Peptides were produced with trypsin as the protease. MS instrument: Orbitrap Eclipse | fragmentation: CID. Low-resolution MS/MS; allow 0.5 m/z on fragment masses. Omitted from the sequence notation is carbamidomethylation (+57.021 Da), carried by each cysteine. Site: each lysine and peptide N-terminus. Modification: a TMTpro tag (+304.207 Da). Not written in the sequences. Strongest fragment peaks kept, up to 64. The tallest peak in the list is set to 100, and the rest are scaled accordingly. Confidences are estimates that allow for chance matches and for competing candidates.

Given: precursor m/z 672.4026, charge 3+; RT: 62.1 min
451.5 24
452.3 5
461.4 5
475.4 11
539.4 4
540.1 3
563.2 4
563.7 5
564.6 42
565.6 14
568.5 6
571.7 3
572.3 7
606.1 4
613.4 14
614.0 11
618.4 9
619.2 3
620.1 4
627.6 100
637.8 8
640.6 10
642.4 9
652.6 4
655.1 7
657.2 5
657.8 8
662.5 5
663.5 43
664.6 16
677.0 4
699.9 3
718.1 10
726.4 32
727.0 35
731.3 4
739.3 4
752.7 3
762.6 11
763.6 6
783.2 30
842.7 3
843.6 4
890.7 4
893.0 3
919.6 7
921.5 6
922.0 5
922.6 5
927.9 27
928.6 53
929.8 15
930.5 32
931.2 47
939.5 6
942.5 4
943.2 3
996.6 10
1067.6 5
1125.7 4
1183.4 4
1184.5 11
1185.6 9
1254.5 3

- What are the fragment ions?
  y1 (451.5), y2 (564.6), y3 (663.5), y4 (762.6), y5 (890.7), b1 (461.4), b7 (1125.7), b8 2+ (627.6), b9 2+ (677.0), b10 2+ (726.4), b11 2+ (783.2), y1 iso1 (452.3), y2 iso1 (565.6), y3 iso1 (664.6)

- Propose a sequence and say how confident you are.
  RTNSTFNQVVLK
Probability correct: 99%

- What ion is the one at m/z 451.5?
  Peak at m/z 451.5, assigned y1: the last residue (K), charge 1+.

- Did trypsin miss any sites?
  1 altogether: after R1.